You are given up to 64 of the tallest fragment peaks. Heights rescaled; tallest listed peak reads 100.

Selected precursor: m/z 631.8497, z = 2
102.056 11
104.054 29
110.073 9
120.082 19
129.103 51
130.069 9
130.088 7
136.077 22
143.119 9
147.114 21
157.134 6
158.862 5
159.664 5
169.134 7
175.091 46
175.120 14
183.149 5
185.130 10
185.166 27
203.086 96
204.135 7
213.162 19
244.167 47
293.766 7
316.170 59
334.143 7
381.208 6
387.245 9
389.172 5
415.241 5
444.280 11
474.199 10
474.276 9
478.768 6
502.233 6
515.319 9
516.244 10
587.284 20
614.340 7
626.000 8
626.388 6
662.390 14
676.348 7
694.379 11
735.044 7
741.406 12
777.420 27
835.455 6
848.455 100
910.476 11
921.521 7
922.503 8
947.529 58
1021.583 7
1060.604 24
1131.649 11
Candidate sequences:
1. MALVADFASLPK	0.99
PTMs: none
Formula: C58H95N13O16S
Intensity explained: 72%
Bond coverage: 10 of 11
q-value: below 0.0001
Ion assignments: y8 at 848.455 | b2 at 203.086 | b3 at 316.170 | y9 at 947.529 | y1-H2O at 129.103 | y2 at 244.167 | a2 at 175.091 | imm(M) at 104.054 | internal LV-CO at 185.166 | y7 at 777.420 | y10 at 1060.604 | y1 at 147.114 | internal LV at 213.162 | imm(F) at 120.082 | y6 at 662.390 | y4 at 444.280 | y11 at 1131.649 | internal AL at 185.130 | y5 at 515.319 | a4 at 387.245 | y1-NH3 at 130.088 | internal ADF at 334.143 | internal AL-CO at 157.134 | b4 at 415.241

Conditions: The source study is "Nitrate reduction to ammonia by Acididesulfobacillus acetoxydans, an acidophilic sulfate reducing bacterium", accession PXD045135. Sample origin: Acididesulfobacillus acetoxydans. Sample details: strain: DSM 29876; material: cells; medium: anoxic basal medium with glycerol and yeast extract; time: mid-exponential phase; treatment: nitrate as electron acceptor (20 mM nitrate). Digestion was done with trypsin. Instrument: Orbitrap Exploris 480, HCD.